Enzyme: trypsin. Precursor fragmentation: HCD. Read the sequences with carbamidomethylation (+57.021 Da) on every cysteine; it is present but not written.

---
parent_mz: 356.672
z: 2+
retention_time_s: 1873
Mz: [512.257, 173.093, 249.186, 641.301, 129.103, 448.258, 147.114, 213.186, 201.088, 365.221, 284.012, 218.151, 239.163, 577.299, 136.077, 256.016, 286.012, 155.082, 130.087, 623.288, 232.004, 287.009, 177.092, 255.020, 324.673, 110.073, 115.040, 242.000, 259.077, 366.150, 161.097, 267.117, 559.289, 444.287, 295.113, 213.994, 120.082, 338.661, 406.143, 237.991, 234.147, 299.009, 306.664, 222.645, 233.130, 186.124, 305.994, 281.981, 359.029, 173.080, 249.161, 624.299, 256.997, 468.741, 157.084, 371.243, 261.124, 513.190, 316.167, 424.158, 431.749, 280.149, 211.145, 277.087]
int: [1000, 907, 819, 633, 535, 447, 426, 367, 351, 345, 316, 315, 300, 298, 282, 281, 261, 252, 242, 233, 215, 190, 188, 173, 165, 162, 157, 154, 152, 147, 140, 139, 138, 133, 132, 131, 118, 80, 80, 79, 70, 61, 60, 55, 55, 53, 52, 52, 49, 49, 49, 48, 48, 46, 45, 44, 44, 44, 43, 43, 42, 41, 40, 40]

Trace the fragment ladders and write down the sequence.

Precursor (2+) at m/z 356.672: neutral mass 711.329 Da.

y fragments, read from the C-terminus, starting with one water and one proton (19.018):
y1 147.114: +128.096 = K
y2 218.151: +71.037 = A
y3 365.221: +147.070 = F
y4 512.257: +147.036 = M(+15.99)
y5 641.301: +129.044 = E
Final y -> MH+: 71.04 = A

Match = AEM(+15.99)FAK, mass (calc.) = 711.326 Da.

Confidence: confident
Peak annotations: immonium F = 120.082 | y1-H2O = 129.103 | y1-NH3 = 130.087 | y1 = 147.114 | a2 = 173.093 | b2 = 201.088 | y2 = 218.151 | precursor-CH4SO++ = 324.673 | y3 = 365.221 | int M(+15.99)FA = 366.150 | int EM(+15.99)F-H2O = 406.143 | int EM(+15.99)F = 424.158 | y4-CH4SO = 448.258 | y4 = 512.257 | y5-CH4SO = 577.299 | y5-H2O = 623.288 | y5 = 641.301